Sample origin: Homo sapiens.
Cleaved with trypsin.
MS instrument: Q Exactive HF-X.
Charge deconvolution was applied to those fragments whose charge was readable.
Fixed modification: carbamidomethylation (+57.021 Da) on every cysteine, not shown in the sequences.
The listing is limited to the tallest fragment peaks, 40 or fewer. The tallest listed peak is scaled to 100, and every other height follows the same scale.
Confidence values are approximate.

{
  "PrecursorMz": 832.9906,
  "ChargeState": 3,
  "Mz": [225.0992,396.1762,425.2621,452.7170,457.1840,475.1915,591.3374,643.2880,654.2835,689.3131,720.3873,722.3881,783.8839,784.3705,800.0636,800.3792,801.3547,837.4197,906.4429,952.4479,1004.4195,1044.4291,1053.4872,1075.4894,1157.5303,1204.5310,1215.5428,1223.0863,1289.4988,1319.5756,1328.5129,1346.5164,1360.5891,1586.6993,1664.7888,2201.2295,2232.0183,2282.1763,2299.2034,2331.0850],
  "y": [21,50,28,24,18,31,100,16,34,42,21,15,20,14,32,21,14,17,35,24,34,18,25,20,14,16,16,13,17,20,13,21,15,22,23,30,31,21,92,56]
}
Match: HSSYPAGTEDDEGM(ox)GEEPS(ph)PFR(+6), firm, 99%
Modifications: oxidation on M14, phosphorylation on S19 and a heavy SILAC label on R22; Elemental formula: C94[13C]6H144N27O44PS; Monoisotopic mass: 2495.9520 Da; Error: -0.8 ppm; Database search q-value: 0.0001; Protein's organism: Homo sapiens; Observed mass: 2495.950 Da
Assignments: 425.26 is y3+, 689.31 is y5+, 1004.42 is y8+, 225.10 is b2+, 475.19 is b4+, 643.29 is b6+, 801.35 is b8+, 1289.50 is b12+, 1346.52 is b13+, 591.34 is y5-H3PO4+, 720.39 is y6-H3PO4+, 906.44 is y8-H3PO4+, 1053.49 is y9-H3PO4+, 1044.43 is y19-H3PO4++, 457.18 is b4-H2O+, 1328.51 is b13-H2O+